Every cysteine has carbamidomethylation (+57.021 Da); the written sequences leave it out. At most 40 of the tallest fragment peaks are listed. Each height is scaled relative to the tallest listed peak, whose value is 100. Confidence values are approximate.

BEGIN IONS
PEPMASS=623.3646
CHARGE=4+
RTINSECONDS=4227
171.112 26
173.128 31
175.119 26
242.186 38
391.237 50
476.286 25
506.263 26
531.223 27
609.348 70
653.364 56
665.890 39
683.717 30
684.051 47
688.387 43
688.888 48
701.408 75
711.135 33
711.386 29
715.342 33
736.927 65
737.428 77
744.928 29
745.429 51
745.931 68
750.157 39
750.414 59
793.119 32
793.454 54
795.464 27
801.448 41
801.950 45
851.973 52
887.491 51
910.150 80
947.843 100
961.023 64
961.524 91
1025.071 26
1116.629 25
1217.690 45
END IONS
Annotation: 391.237 [y3 +MIK], 506.263 [y4 +D], 1217.690 [y10], 609.348 [y10++], 665.890 [y11++ +I], 701.408 [y12++ +A], 736.927 [y13++ +A], 801.448 [y14++ +E], 851.973 [y15++ +T], 887.491 [y16++ +A], 961.023 [y17++ +F], 1025.071 [y18++ +K], 683.717 [y18+++], 793.119 [y21+++ +KSL], 242.186 [b2 +IK], 476.286 [internal SLKF], 684.051 [y18+++ 13C], 737.428 [y13++ 13C], 793.454 [y21+++ 13C], 801.950 [y14++ 13C], 961.524 [y17++ 13C]
Peptide call: IKSLKFATEAAITILRIDDMIK (prob. 99%)
Mods: none
Molecular formula: C113H196N28O32S
Theoretical neutral mass: 2489.4291 Da
Precursor mass error: +0.1 ppm
Explained intensity: 56%
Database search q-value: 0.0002
From protein: T-complex protein 1 subunit alpha (CCT1, P12613)
Protein's organism: Drosophila melanogaster
Measured neutral mass: 2489.429 Da
Stretches of unproven order: S3-L4, T13-D18, M20-K22

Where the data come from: The origin of the sample is Drosophila melanogaster. Conditions of this sample: material: ovary; extract: streptavidin-enriched biotinylated peptides. Proteins were digested with trypsin. Fragmentation was carried out by HCD, with Orbitrap Eclipse as the instrument.